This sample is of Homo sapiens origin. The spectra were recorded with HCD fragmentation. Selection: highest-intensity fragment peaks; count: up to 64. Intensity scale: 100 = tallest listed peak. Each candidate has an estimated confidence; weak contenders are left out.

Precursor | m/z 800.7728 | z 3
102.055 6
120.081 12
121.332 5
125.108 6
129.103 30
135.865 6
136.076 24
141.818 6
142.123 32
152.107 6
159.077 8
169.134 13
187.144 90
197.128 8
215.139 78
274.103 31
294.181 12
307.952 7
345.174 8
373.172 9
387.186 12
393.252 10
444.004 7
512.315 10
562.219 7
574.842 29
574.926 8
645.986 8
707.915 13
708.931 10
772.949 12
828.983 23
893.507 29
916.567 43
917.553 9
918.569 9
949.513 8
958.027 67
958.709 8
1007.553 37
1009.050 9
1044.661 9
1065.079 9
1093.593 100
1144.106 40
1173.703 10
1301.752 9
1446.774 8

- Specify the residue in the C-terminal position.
  N (asparagine).

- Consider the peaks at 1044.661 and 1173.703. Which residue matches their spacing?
  The gap is 129.042, which matches glutamate (E), residue mass 129.043.

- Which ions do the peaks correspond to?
  916.567 → y8
1044.661 → y9 +K
1173.703 → y10 +E
1301.752 → y11 +Q
707.915 → y12 2+ +I
828.983 → y14 2+ +LE
893.507 → y15 2+ +E
958.027 → y16 2+ +E
1007.553 → y17 2+ +V
1065.079 → y18 2+ +D
1093.593 → y19 2+ +G
1144.106 → y20 2+ +T
215.139 → b2 +LT
387.186 → b4 +GD
949.513 → y16-NH3 2+
197.128 → b2-H2O
187.144 → a2
159.077 → int TG
274.103 → int TGD
373.172 → int TGDV
102.055 → E immonium
120.081 → F immonium

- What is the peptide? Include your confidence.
    LTGDVEELEIQEKPALKVFKN (very strong, 99%)

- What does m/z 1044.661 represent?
  mz=1044.661; ion=y9; description=the last 9 residues (KPALKVFKN), charge 1+

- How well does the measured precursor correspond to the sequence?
  Against the calculated m/z of 800.7722, the error is +0.7 ppm.